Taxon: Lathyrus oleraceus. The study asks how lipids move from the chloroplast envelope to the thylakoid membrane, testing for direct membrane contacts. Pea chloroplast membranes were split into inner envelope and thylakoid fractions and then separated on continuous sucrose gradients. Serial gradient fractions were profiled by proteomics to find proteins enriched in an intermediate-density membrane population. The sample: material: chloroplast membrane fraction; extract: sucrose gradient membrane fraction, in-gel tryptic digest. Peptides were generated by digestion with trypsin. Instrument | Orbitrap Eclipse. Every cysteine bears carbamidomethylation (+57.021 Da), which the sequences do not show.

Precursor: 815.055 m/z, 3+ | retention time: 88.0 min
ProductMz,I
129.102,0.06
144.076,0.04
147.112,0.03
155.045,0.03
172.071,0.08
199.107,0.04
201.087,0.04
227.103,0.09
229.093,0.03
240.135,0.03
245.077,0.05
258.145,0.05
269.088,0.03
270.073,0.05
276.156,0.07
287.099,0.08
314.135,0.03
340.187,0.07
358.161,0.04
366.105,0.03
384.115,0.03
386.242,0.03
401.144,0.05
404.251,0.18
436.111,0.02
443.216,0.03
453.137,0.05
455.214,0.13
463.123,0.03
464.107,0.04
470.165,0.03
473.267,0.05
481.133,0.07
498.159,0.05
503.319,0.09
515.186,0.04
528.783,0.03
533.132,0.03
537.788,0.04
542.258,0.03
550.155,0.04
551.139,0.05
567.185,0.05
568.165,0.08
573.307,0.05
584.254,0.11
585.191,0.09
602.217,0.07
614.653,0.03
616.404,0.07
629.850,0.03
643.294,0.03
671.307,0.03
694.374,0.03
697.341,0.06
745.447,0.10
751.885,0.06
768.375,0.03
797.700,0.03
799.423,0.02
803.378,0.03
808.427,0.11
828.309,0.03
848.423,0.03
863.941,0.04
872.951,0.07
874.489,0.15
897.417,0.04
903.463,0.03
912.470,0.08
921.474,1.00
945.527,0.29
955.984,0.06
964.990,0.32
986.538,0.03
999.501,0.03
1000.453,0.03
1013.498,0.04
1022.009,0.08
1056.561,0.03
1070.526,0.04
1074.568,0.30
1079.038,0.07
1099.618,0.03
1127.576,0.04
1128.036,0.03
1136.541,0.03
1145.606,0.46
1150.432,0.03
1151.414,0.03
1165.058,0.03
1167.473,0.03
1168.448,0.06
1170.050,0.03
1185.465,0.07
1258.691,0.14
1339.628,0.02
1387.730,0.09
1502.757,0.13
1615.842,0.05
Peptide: NGDNNSPELDELAEAEELVKEK, probability 99%
Mods: none; Theoretical neutral mass: 2442.1398 Da; Share of listed intensity explained: 84%; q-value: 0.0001; Protein: GDT1 family protein (KIW84_061298, A0A9D4W3E5); Protein positions: 279-300; Stretches of unproven order: none
Fragment annotation: 921.47 -> y16++, 1145.61 -> y10, 964.99 -> y17++, 1074.57 -> y9, 945.53 -> y8, 404.25 -> y3, 874.49 -> y7, 1258.69 -> y11, 1502.76 -> y13, 455.21 -> internal-PELD, 584.25 -> internal-PELDE, 808.43 -> y14++, 745.45 -> y6, 1387.73 -> y12, 585.19 -> b6-NH3, 503.32 -> y4, 227.10 -> internal-PE, 172.07 -> b2, 287.10 -> b3, 912.47 -> y16-H2O++, 1022.01 -> y18++, 1079.04 -> y19++, 340.19 -> internal-PEL, 602.22 -> b6, 616.40 -> y5, 1185.47 -> b11, 276.16 -> y2, 872.95 -> y15++, 1168.45 -> b11-NH3, 751.89 -> y13++, 129.10 -> y1-H2O, 697.34 -> internal-PELDEL, 955.98 -> y17-H2O++, 1615.84 -> y14, 573.31 -> y10++, 498.16 -> b5-NH3, 245.08 -> internal-DE, 258.15 -> y2-H2O, 401.14 -> b4, 473.27 -> y8++, 270.07 -> b3-NH3, 358.16 -> internal-ELD, 1013.50 -> y18-NH3++, 515.19 -> b5, 863.94 -> y15-H2O++, 144.08 -> a2, 1070.53 -> y19-NH3++, 201.09 -> internal-AE, 537.79 -> y9++, 199.11 -> internal-PE-CO, 1136.54 -> y20++, 229.09 -> internal-NN, 828.31 -> b8, 528.78 -> y9-H2O++, 147.11 -> y1, 314.14 -> internal-SPE, 386.24 -> y3-H2O, 269.09 -> b3-H2O, 629.85 -> y11++, 1056.56 -> y9-H2O, 155.05 -> b2-NH3, 1128.04 -> y20-NH3++, 694.37 -> y12++, 443.22 -> internal-ELAE, 384.12 -> b4-NH3, 1165.06 -> y21++, 799.42 -> y14-H2O++